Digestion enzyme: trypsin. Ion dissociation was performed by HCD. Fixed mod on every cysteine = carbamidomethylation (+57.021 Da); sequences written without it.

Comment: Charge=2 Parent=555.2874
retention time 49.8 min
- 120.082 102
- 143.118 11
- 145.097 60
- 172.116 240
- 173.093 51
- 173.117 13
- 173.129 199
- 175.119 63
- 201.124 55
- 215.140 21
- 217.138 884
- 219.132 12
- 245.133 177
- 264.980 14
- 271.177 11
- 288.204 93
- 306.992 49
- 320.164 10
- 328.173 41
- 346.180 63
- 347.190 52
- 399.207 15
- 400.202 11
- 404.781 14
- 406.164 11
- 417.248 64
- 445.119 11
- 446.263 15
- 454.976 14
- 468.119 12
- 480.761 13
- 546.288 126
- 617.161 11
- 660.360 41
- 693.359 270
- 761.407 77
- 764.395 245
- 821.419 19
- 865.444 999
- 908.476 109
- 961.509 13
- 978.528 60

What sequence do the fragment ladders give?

Precursor m/z 555.2874, charge 2+, neutral mass 1108.560 Da.

For the y series, read from the C-terminus and start from water plus a proton (19.018):
y1 175.119: +156.101 = R
y2 288.204: +113.085 = L/I
y3 417.248: +129.044 = E
y4 546.288: +129.040 = E
y5 693.359: +147.071 = F
y6 764.395: +71.036 = A
y7 865.444: +101.049 = T
y8 978.528: +113.084 = L/I
Last y -> MH+ (whole peptide): 131.04 = M

From the N-terminus, the b series, with one proton (1.007) as its origin:
b2 245.133: +244.126 = a gap that fits F + P, or L/I + M (order open)
b3 346.180: +101.047 = T

matched_peptide = MITAFEELR; calculated_mass = 1108.559 Da. Note that the steps do not separate L from I.

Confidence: high, 99%
Identified fragments: {"120.08": "imm(F)", "145.10": "int. TA-CO", "173.09": "int. TA", "175.12": "y1+", "215.14": "int. IT", "217.14": "a2+", "245.13": "b2+", "271.18": "y2-NH3+", "288.20": "y2+", "320.16": "int. TAF", "328.17": "b3-H2O+", "346.18": "b3+", "399.21": "b4-H2O+", "406.16": "int. FEE", "417.25": "y3+", "480.76": "y8-H2O++", "546.29": "y4+", "693.36": "y5+", "764.40": "y6+", "865.44": "y7+", "961.51": "y8-NH3+", "978.53": "y8+"}